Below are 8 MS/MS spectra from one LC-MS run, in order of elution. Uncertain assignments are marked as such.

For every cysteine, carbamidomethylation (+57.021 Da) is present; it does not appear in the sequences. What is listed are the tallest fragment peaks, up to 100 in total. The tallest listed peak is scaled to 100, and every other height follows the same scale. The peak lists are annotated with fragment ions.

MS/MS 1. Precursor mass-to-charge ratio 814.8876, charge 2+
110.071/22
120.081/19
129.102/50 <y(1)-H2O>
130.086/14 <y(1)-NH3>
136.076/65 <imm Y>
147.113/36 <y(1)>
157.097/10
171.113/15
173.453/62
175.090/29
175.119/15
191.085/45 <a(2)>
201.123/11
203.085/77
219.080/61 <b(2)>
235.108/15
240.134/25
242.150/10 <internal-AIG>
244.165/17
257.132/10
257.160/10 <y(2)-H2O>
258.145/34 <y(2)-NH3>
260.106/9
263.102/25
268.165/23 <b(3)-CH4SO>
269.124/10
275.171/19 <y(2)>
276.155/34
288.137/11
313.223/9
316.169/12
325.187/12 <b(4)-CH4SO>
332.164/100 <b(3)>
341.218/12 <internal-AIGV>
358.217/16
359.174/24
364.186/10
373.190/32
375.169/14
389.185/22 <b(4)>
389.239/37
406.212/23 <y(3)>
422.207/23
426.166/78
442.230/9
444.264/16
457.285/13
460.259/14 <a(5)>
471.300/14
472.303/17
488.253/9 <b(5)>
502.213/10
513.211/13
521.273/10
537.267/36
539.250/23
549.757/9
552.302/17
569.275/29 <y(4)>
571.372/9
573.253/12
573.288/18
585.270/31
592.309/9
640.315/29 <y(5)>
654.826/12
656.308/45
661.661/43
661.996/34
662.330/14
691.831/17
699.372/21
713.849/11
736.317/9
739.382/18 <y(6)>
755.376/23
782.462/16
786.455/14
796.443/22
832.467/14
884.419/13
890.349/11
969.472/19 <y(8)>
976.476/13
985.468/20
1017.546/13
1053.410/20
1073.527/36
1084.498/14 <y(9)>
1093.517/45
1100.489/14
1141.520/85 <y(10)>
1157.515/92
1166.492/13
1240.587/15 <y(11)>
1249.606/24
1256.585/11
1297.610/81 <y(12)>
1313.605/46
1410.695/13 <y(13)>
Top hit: M[Oxidation]AIGVGDTEVAYMQK
Match probability: 50%
Could also be: MAIGVGDTEVAYM[Oxidation]QK (45%)
The site of the modification is ambiguous.

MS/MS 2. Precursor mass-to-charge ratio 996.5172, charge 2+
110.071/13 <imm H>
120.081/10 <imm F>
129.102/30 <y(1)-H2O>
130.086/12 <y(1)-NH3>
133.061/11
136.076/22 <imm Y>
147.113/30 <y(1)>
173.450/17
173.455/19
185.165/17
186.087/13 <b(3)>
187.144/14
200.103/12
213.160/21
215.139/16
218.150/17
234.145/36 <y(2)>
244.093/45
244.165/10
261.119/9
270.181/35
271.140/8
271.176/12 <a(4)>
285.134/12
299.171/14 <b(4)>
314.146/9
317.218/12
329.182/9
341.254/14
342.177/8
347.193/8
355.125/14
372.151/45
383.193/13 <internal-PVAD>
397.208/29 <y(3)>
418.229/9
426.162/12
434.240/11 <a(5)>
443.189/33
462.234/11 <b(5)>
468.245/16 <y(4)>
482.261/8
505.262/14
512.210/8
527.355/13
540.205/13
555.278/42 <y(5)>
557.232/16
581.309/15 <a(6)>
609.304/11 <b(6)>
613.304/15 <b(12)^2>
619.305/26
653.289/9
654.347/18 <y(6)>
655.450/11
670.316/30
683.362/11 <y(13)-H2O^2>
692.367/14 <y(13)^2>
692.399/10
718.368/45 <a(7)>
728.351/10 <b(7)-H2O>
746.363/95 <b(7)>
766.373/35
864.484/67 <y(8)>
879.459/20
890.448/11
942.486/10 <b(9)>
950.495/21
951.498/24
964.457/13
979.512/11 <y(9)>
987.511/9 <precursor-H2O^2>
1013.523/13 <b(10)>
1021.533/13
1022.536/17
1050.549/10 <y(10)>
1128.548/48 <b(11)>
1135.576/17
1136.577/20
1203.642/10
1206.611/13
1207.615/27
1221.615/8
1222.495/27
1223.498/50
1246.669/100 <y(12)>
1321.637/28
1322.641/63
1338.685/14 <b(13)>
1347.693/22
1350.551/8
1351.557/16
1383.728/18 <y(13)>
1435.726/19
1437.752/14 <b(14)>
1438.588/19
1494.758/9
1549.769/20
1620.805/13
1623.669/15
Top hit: GAGLYFHPVADPIVSAYSK
Match probability: 99%
Modifications: none
Probably mixed in: DQQANIDANAALFNSAEAK, 2+, precursor 995.98. Ions: y(2) 218.150, b(2) 244.093, y(3) 347.193, b(3) 372.151, y(4) 418.229, b(4) 443.189, y(5) 505.262, b(5) 557.232, y(6) 619.305, b(6) 670.316, y(7) 766.373, y(8) 879.459, y(9) 950.495, y(10) 1021.533, y(11) 1135.576, y(12) 1206.611, y(13) 1321.637

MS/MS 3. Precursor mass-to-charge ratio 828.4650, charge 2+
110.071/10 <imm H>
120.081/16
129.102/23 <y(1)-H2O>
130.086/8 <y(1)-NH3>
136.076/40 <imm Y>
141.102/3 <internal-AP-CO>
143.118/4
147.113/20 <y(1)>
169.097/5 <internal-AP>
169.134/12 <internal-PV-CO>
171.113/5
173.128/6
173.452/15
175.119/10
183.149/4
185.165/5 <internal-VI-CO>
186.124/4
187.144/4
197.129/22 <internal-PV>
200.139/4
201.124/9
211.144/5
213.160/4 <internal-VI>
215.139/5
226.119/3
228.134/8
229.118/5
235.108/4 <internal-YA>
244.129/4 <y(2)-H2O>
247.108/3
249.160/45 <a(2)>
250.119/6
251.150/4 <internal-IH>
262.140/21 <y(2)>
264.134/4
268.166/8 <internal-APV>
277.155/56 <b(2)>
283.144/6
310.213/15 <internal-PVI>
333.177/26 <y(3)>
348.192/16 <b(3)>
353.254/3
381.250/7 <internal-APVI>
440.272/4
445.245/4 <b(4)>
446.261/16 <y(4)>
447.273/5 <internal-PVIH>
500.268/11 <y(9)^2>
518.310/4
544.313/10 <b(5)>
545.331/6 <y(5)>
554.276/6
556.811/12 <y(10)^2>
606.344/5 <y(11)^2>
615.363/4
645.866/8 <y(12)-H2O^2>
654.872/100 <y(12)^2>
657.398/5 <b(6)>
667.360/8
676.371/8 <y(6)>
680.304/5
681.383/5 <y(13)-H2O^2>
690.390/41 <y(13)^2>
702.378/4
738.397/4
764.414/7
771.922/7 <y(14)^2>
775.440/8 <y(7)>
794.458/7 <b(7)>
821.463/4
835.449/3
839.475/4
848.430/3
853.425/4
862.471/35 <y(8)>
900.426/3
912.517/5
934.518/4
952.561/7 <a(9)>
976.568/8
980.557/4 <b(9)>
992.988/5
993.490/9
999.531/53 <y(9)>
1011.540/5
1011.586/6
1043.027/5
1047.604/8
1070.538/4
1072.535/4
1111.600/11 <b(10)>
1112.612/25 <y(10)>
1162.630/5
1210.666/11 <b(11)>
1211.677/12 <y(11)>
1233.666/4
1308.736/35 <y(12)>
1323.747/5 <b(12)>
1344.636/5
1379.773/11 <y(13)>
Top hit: LYAPVIHSVMVIADK
Match probability: 99%
Modifications: none

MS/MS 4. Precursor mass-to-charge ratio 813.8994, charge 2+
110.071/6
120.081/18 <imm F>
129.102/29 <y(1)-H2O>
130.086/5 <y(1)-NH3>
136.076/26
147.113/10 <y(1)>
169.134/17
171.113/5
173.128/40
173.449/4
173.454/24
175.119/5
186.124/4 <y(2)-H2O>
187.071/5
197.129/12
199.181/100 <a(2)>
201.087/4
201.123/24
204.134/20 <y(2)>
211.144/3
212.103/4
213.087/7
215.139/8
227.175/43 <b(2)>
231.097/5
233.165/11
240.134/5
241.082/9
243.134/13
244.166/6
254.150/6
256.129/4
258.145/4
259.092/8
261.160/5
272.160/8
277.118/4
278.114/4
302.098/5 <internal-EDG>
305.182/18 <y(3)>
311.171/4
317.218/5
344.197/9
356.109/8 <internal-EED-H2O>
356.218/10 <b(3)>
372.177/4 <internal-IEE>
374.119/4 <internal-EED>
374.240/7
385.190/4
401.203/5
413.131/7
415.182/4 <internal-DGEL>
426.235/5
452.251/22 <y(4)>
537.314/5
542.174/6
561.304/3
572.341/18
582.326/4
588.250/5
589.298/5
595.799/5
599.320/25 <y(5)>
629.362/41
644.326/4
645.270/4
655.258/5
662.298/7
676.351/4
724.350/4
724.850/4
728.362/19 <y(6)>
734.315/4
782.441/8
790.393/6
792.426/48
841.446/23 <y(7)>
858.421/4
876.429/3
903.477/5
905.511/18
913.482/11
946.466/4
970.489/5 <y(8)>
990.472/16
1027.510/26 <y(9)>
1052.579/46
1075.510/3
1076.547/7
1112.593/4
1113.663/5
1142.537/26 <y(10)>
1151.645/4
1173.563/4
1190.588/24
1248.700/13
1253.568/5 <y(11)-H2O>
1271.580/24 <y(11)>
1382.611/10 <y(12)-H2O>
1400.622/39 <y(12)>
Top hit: LIEEDGELEFFTGK
Match probability: 99%
Modifications: none
Probably mixed in: SIAEKPGVMYNPVFIYGPTGLGK, 3+, precursor 813.43. Ions: b(2) 201.123, b(3) 272.160, y(3) 317.218, y(4) 374.240, b(4) 401.203, y(6) 572.341, y(7) 629.362, b(8) 782.441, y(8) 792.426, y(9) 905.511, b(9) 913.482, y(10) 1052.579, b(10) 1076.547, y(11) 1151.645, b(11) 1190.588, y(12) 1248.700

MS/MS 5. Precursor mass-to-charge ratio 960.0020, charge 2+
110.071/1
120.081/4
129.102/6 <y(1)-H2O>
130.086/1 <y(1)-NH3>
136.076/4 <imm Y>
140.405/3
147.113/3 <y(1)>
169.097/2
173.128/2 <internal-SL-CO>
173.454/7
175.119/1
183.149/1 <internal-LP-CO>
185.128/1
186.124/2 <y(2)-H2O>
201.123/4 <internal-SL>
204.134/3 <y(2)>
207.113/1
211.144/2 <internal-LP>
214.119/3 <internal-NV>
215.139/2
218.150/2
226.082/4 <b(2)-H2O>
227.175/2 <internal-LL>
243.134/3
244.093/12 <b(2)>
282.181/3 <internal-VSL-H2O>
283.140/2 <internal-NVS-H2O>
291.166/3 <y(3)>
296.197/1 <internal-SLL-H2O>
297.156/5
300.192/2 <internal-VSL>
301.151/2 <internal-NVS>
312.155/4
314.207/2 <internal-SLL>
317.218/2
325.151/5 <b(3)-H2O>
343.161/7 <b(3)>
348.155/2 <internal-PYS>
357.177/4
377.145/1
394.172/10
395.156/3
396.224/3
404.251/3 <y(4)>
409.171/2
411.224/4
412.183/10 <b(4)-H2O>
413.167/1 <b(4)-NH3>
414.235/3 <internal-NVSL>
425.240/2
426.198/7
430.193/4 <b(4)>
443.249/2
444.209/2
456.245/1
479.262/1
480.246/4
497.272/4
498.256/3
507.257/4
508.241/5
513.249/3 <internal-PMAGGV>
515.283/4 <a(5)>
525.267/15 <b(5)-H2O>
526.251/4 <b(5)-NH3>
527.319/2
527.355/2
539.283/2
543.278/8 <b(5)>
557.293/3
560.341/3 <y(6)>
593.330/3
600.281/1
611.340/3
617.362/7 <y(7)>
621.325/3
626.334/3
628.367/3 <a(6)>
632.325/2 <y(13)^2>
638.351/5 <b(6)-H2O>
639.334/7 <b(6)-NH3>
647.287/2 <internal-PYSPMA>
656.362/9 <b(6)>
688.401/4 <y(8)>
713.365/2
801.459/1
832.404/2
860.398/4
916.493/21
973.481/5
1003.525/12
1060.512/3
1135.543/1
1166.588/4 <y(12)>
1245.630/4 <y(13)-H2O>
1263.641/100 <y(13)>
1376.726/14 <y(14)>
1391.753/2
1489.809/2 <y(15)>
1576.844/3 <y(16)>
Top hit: ENVSLLPYSPMAGGVLSGK
Match probability: 99%
Modifications: none

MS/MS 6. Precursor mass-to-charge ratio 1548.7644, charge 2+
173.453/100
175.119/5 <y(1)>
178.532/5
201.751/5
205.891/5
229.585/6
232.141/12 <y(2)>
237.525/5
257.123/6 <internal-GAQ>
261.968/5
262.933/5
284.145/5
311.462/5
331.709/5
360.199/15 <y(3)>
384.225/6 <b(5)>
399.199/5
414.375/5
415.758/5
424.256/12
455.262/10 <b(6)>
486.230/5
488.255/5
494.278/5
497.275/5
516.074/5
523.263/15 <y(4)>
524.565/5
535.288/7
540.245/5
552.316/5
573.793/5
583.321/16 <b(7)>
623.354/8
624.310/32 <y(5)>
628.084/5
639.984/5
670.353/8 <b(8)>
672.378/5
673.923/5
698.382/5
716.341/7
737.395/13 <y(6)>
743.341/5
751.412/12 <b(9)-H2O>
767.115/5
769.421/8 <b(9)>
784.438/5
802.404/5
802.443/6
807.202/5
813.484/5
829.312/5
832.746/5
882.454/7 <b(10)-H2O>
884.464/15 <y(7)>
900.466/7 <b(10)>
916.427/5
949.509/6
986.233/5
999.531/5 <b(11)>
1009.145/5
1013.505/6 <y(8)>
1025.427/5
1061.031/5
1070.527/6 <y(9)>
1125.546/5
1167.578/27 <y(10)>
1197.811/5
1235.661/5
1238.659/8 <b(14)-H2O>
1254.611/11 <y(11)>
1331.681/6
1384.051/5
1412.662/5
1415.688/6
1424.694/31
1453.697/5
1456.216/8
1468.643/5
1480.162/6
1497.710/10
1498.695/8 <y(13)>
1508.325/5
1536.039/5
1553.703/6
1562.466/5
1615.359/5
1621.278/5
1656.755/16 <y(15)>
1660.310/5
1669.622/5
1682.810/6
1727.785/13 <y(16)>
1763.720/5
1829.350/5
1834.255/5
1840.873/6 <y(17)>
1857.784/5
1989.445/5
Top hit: ALAAGAQSVMVGSLLAGTDESPGEFITYQGR
Match probability: 99%
Modifications: none

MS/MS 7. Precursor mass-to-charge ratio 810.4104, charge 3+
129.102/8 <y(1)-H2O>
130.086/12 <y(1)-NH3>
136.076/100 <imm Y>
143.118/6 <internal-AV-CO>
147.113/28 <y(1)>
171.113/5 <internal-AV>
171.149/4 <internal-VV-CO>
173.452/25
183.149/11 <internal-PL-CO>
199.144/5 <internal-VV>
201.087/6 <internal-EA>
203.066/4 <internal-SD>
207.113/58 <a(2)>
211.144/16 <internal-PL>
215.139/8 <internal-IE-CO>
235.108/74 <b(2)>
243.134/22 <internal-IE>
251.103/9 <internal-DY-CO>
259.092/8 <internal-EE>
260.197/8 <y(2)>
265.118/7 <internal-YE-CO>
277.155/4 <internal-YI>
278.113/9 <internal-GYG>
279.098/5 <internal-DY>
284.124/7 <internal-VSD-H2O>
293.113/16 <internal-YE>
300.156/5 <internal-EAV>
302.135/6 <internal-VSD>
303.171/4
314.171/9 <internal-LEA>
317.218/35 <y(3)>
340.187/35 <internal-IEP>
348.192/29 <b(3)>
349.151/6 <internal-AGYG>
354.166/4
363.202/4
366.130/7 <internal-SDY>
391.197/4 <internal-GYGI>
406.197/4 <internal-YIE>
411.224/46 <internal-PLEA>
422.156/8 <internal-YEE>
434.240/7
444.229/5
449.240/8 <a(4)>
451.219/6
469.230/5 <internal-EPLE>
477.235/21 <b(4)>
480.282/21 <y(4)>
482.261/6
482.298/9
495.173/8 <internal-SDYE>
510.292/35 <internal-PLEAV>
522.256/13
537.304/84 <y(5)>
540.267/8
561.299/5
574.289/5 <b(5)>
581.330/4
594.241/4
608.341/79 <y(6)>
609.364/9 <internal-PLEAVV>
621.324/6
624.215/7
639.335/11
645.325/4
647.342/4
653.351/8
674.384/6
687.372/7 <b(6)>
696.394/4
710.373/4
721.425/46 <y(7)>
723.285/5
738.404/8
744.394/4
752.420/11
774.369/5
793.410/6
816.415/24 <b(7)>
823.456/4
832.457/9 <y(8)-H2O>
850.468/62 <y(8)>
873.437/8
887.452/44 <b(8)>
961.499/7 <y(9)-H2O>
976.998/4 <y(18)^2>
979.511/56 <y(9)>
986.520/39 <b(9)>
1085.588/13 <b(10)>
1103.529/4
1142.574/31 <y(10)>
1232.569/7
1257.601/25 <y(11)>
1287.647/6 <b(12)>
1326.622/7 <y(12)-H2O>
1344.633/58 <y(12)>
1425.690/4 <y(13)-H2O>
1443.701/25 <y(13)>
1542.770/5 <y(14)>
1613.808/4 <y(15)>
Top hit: AYIEPLEAVVSDYEELAGYGIK
Match probability: 99%
Modifications: none

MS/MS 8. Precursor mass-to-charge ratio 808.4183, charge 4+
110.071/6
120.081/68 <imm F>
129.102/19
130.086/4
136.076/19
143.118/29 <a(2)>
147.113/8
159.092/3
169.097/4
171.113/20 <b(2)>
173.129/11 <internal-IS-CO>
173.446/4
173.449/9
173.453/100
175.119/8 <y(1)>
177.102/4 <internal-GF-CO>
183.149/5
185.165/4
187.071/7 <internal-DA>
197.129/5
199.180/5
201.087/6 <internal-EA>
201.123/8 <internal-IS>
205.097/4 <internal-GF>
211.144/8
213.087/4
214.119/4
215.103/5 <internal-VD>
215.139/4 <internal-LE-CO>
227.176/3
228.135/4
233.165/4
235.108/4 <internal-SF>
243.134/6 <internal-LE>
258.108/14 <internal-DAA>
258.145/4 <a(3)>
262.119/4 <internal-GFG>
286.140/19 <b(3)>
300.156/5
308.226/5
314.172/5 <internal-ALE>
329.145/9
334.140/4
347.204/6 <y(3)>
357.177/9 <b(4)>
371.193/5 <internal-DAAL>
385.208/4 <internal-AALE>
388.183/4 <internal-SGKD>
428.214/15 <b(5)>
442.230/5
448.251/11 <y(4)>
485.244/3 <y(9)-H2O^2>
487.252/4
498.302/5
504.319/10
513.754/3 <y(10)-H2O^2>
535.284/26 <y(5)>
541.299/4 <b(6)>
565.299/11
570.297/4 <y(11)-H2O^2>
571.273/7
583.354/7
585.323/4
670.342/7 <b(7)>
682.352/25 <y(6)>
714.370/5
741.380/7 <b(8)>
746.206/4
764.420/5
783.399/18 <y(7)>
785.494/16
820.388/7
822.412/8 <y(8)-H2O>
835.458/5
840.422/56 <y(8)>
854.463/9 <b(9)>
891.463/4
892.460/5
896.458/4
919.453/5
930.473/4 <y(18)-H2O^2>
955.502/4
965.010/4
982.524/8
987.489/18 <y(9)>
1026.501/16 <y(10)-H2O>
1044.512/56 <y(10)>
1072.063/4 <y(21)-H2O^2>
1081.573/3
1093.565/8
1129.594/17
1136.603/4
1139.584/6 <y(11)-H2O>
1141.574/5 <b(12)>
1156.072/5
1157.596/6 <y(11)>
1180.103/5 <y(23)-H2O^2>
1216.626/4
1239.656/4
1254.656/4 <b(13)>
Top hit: AVDAALEAISEALVSGKDVSFIGFGTFSTATR
Match probability: 99%
Modifications: none

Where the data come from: Species in the dataset: Sulfurospirillum multivorans and Sulfurospirillum cavolei NBRC 109482. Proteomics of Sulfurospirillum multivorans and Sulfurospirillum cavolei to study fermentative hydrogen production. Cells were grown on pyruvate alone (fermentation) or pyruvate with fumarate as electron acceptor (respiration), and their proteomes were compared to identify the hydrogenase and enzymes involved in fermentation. Sample conditions: material: cells; extract: crude extract, short SDS gel cleanup. The protease used was trypsin. These are HCD spectra acquired on Orbitrap Fusion.